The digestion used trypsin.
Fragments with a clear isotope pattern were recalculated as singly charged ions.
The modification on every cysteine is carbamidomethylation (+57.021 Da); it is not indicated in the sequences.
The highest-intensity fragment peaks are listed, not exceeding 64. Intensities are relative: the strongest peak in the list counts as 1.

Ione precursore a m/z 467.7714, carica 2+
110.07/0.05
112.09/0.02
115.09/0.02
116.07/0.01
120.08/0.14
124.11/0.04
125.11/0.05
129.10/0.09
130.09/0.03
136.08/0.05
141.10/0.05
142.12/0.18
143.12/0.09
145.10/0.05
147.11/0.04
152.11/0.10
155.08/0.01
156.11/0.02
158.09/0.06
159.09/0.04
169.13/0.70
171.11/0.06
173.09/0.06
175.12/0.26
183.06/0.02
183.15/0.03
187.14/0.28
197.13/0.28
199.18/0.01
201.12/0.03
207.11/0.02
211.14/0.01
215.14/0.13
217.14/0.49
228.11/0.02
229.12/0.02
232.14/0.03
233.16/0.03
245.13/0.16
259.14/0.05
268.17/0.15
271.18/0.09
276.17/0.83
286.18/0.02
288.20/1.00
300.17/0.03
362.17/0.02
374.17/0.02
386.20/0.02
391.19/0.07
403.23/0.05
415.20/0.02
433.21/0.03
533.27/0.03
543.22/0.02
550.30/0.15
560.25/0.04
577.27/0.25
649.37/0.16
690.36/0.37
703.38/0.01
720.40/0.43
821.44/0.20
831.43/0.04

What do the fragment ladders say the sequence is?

The precursor's neutral mass is 933.528 Da, given m/z 467.7714 and charge 2+.

y series (read from the C-terminus; start 19.018, water plus a proton):
y1 175.12: +156.10 = R
y2 288.20: +113.08 = L/I
y3 403.23: +115.03 = D
y4 550.30: +147.07 = F
y5 649.37: +99.07 = V
y6 720.40: +71.03 = A
y7 821.44: +101.04 = T
Remainder from the last y ion to MH+: 113.10 = L/I

b fragments, read from the N-terminus, starting with one proton (1.007):
b2 215.14: +214.13 = possibly L/I + T
b3 286.18: +71.04 = A

This spectrum was matched to LTAVFDIR, which has a computed mass of 933.528 Da. Note that the steps do not separate L from I.

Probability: 0.99
Fragment assignments:
| m/z | ion |
|---|---|
| 112.09 | imm(R-NH3) |
| 120.08 | imm(F) |
| 143.12 | internal AV-CO |
| 145.10 | internal TA-CO |
| 155.08 | internal TA-H2O |
| 158.09 | y1-NH3 |
| 171.11 | internal AV |
| 173.09 | internal TA |
| 175.12 | y1 |
| 187.14 | a2 |
| 197.13 | b2-H2O |
| 201.12 | internal DI-CO |
| 215.14 | b2 |
| 229.12 | internal DI |
| 268.17 | b3-H2O |
| 271.18 | y2-NH3 |
| 286.18 | b3 |
| 288.20 | y2 |
| 362.17 | internal VFD |
| 386.20 | y3-NH3 |
| 403.23 | y3 |
| 433.21 | internal AVFD |
| 533.27 | y4-NH3 |
| 550.30 | y4 |
| 649.37 | y5 |
| 703.38 | y6-NH3 |
| 720.40 | y6 |
| 821.44 | y7 |